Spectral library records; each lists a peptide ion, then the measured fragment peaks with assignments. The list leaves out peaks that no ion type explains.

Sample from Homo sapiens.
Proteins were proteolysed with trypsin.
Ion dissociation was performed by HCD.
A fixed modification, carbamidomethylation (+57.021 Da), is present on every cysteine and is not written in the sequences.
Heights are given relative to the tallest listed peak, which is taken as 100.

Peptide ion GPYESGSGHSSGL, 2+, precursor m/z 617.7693
1080.459   22 "y11", 1062.446   5 "y11-H2O", 917.397   25 "y10", 899.382   13 "y10-H2O", 788.354   38 "y9"
770.346   9 "y9-H2O", 701.322   17 "y8", 683.311   5 "y8-H2O", 644.304   4 "y7", 589.263   3 "y12^2"
557.267   9 "y6", 552.225   3 "b12^2", 539.258   2 "y6-H2O", 500.246   9 "y5", 447.184   7 "b4"
419.194   6 "a4", 390.164   5 "internal PYE", 369.154   3 "internal SGHS", 339.142   4 "internal GSGH", 318.145   20 "b3"
300.137   5 "b3-H2O", 293.113   2 "internal YE", 290.150   12 "a3", 282.121   3 "internal SGH", 276.155   3 "y3"
265.119   4 "internal YE-CO", 261.123   6 "internal PY", 233.129   13 "internal PY-CO", 225.099   4 "internal HS", 195.088   3 "internal GH"
189.124   9 "y2", 171.113   2 "y2-H2O", 167.093   1 "internal GH-CO", 155.082   100 "b2", 136.076   29 "Imm-Y"
132.102   2 "y1", 127.087   70 "a2", 110.071   15 "Imm-H"
Confidence: confident

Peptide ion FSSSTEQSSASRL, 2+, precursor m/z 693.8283
1239.579   33 "y12", 1221.573   6 "y12-H2O", 1152.546   59 "y11", 1135.517   3 "y11-NH3", 1134.536   6 "y11-H2O"
1065.515   44 "y10", 1047.500   5 "y10-H2O", 978.485   49 "y9", 961.462   4 "y9-NH3", 960.467   3 "y9-H2O"
877.436   53 "y8", 859.427   6 "y8-H2O", 748.394   68 "y7", 731.369   8 "y7-NH3", 730.389   4 "y7-H2O"
621.251   2 "b6-H2O", 620.336   66 "y6", 533.305   23 "y5", 524.253   2 "y10-H2O^2", 492.206   5 "b5-H2O"
480.736   2 "y9-H2O^2", 446.273   12 "y4", 446.191   3 "internal STEQ", 409.169   2 "b4", 405.164   3 "internal SSTE"
391.163   5 "b4-H2O", 375.235   9 "y3", 359.156   3 "internal TEQ", 345.139   6 "internal EQS", 341.145   2 "internal TEQ-H2O"
327.130   6 "internal EQS-H2O", 322.139   5 "b3", 304.129   26 "b3-H2O", 288.204   4 "y2", 258.110   9 "internal EQ"
240.098   6 "internal EQ-H2O", 235.108   36 "b2", 231.097   7 "internal TE", 217.097   28 "b2-H2O", 216.097   2 "internal QS"
213.088   3 "internal TE-H2O", 207.113   49 "a2", 203.102   3 "internal TE-CO", 189.086   3 "internal ST", 175.071   9 "internal SS"
171.077   4 "internal ST-H2O", 161.092   2 "internal ST-CO", 157.061   6 "internal SS-H2O", 147.076   8 "internal SS-CO", 120.081   100 "Imm-F"
102.055   3 "Imm-E", 101.071   2 "Imm-Q"
Confidence: confident

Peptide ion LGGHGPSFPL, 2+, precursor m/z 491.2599
868.431   1 "y9", 753.367   27 "b8", 735.357   20 "b8-H2O", 725.372   21 "a8", 606.299   12 "b7"
588.289   10 "b7-H2O", 578.304   2 "a7", 519.266   2 "b6", 422.215   15 "b5", 394.219   3 "a5"
376.224   2 "y3", 365.193   11 "b4", 337.198   8 "a4", 309.131   3 "internal GGHG", 252.109   2 "internal GGH"
242.114   1 "internal GPS", 229.155   100 "y2", 195.088   2 "internal GH", 167.092   1 "internal GH-CO", 155.082   2 "internal GP"
120.081   10 "Imm-F", 110.071   5 "Imm-H"
Confidence: confident